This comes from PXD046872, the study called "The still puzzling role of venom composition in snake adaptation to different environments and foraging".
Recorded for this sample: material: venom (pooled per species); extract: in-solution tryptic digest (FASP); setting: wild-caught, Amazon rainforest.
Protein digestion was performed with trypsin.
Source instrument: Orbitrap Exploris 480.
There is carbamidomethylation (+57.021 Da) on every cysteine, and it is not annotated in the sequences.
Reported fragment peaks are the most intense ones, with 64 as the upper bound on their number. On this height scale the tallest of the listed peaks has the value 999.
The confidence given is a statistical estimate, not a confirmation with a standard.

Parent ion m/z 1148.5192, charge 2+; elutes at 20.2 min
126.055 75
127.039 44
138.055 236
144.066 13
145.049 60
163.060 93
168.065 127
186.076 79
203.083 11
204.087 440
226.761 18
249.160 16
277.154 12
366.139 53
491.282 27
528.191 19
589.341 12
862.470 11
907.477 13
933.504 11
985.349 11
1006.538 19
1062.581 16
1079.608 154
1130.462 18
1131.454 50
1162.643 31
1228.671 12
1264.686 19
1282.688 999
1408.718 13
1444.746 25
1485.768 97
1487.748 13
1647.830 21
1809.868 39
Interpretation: YIVN(HexNAc2Hex5)VTTAAK
Chance of being right: 90%
Modifications: an N-glycan of composition HexNAc2Hex5 on N4
Calculated mass: 2295.0251 Da
Precursor mass error: -0.6 ppm
Intensity explained: 81%
Order taken from the database: Y1-I2, V3-V5, T6-A8
Fragment matches:
491.28  y5+
277.15  b2+
589.34  b5+
862.47  b8+
933.50  b9+
249.16  a2+
138.06  HexNAc fragment oxonium
144.07  HexNAc fragment oxonium
168.07  HexNAc-2H2O oxonium
186.08  HexNAc-H2O oxonium
204.09  HexNAc oxonium
366.14  HexHexNAc oxonium
528.19  Hex2HexNAc oxonium
1079.61  Y0+
1282.69  Y1+
1485.77  Y2+
1647.83  Y3+
1809.87  Y4+